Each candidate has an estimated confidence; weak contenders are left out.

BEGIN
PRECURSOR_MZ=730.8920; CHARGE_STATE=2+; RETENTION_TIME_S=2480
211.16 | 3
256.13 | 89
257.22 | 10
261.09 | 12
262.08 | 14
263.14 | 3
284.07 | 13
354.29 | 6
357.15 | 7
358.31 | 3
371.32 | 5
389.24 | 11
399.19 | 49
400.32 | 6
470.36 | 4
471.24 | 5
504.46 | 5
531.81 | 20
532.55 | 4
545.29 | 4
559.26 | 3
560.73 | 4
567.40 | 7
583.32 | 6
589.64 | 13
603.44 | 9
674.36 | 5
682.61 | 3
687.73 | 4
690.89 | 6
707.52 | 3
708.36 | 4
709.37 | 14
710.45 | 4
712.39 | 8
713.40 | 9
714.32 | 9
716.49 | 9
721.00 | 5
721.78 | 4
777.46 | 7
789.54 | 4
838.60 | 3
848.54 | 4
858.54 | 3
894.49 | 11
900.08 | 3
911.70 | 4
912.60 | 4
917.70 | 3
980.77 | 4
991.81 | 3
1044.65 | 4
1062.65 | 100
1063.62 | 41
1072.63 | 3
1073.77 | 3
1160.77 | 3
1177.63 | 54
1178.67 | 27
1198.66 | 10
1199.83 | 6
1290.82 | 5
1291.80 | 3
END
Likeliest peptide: [Carbamidomethyl]-ILDPAYQVDKGGK
Posterior probability: 65%
Other contenders: -
Observed mass: 1459.769 Da
Peak annotations: {"a2+": 256.13, "y3+": 261.09, "b2+": 284.07, "y4+": 389.24, "b3+": 399.19, "b3+ iso1": 400.32, "y5+": 504.46, "y10++": 531.81, "b5+": 567.40, "y11++": 589.64, "y6+": 603.44, "b6-H2O+": 712.39, "y7-H2O+": 713.40, "b7+": 858.54, "y8+": 894.49, "y10+": 1062.65, "y10+ iso1": 1063.62, "b9+": 1072.63, "y11+": 1177.63, "y11+ iso1": 1178.67, "y12+": 1290.82, "y12+ iso1": 1291.80}

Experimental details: Taxonomy: Mus musculus. Soleus muscle proteins, apparently split into soluble and insoluble fractions, tryptic digestion, LC-MS/MS data-dependent acquisition on LTQ Orbitrap Elite; Mascot search against UniProt, 1% FDR; label-free quantification in Progenesis. Proteins were digested with trypsin. Instrument: LTQ Orbitrap Elite; fragmentation: CID. Fragments were measured at unit resolution, so match them within 0.5 m/z.